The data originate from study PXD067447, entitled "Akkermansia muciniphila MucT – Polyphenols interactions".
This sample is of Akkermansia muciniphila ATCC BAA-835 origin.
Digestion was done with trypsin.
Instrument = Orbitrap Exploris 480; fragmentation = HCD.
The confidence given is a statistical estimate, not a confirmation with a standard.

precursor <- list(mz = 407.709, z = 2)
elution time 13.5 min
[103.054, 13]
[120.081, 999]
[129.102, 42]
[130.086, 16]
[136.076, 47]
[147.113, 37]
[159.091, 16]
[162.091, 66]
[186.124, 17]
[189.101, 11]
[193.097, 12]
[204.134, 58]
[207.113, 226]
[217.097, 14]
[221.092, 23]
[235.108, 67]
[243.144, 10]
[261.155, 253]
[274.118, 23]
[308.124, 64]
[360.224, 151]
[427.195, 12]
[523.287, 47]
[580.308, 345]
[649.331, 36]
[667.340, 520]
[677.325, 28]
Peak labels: y(1) (147.113), y(2) (204.134), y(3) (261.155), y(4) (360.224), y(5) (523.287), y(6) (580.308), y(7) (667.340), b(2) (235.108), y(1)-H2O (129.102), y(1)-NH3 (130.086), y(2)-H2O (186.124), y(3)-H2O (243.144), y(7)-H2O (649.331), b(2)-H2O (217.097), b(3)-H2O (274.118), a(2) (207.113), internal-GY-CO (193.097), internal-GY (221.092), internal-SGY (308.124), imm(F) (120.081), imm(Y) (136.076)
Leading candidate: FSGYVGGK, 99%
Chemical formula: C38H55N9O11
Backbone bonds with an ion: 7 of 7
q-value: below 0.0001
From protein: Large ribosomal subunit protein uL13 (rplM, B2URH4)
Location: 77-84
Observed mass: 813.403 Da